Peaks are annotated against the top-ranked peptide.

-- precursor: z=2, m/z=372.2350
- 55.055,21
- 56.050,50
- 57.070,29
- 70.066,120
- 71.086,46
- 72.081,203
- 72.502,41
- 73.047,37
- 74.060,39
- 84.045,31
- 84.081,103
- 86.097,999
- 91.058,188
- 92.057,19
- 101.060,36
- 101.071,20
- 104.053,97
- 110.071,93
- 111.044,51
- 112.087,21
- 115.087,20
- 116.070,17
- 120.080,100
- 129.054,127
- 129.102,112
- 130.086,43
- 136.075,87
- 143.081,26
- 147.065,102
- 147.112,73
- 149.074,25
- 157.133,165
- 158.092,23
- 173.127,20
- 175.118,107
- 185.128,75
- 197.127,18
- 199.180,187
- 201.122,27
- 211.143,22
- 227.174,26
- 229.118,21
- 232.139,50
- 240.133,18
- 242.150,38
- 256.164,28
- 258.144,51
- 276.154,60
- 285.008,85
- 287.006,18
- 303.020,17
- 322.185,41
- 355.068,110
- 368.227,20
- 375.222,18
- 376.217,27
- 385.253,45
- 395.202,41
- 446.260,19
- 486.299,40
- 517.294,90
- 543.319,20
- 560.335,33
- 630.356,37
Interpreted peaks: 147.11 y1 +K; 276.15 y2 +E; 375.22 y3 +V; 446.26 y4 +A; 517.29 y5 +A; 227.17 b2 +LI; 129.10 y1-H2O; 130.09 y1-NH3; 258.14 y2-H2O; 199.18 a2; 242.15 int. AAV; 256.16 int. IAA; 72.08 immonium V; 84.05 immonium E-H2O; 84.08 immonium K-NH3; 86.10 immonium L/I
Candidate peptides:
  LIAAVEK (prob. 98%)
Matched intensity: 45%; Bond coverage: 5 of 6; Protein match: Phosphatidylethanolamine N-methyltransferase (pmtA, A0A0K2G7A6); Species: Nitrospira moscoviensis; Precursor neutral mass: 742.455 Da
Apparently also in the isolation window: LSGTPLR, charge 2, m/z 372.22; its peaks: 175.12 y1; 201.12 b2; 385.25 y3; 486.30 y4; 543.32 y5; 630.36 y6

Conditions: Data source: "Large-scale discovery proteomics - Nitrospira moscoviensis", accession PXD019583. Taxon: Nitrospira moscoviensis. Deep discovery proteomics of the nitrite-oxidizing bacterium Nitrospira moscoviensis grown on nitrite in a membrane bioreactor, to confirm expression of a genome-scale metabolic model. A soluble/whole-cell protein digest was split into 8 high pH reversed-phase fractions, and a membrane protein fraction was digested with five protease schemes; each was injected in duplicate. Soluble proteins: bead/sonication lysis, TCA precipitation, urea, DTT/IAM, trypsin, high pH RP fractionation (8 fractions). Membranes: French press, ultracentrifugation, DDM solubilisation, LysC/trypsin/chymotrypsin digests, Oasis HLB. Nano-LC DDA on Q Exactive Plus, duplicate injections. Recorded for this sample: run type: fraction series; strain: M-1; genome: NZ_CP011801.1; material: cells; medium: NOB mineral salts medium with nitrite; setting: membrane bioreactor, steady state; extract: soluble protein fraction, high pH reversed-phase fractionated; fraction: high pH fraction 3. The protease used was trypsin.